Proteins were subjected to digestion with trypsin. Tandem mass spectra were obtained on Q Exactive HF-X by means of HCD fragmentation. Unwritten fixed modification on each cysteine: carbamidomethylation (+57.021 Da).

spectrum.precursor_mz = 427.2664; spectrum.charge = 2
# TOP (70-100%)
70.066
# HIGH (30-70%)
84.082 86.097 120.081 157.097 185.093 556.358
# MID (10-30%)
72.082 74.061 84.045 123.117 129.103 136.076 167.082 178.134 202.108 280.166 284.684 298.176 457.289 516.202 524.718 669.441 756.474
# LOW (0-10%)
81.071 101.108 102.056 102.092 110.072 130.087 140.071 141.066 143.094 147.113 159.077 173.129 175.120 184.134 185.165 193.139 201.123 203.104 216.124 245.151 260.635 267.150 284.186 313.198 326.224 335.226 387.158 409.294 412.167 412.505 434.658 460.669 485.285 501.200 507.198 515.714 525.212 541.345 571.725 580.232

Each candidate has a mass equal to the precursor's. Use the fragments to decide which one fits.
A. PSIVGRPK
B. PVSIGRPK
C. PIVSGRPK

The answer is A, PSIVGRPK.

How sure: firm, 98%
Peak annotations: 70.066 imm. P, 72.082 imm. V, 84.082 imm. K-17, 86.097 imm. L/I, 101.108 imm. K, 129.103 y1-18, 130.087 y1-17, 147.113 y1, 157.097 a2, 167.082 b2-18, 173.129 int. SI-28, 185.093 b2, 201.123 int. SI, 280.166 b3-18, 298.176 b3, 313.198 int. VGR, 335.226 y6^2, 457.289 y4, 556.358 y5, 669.441 y6, 756.474 y7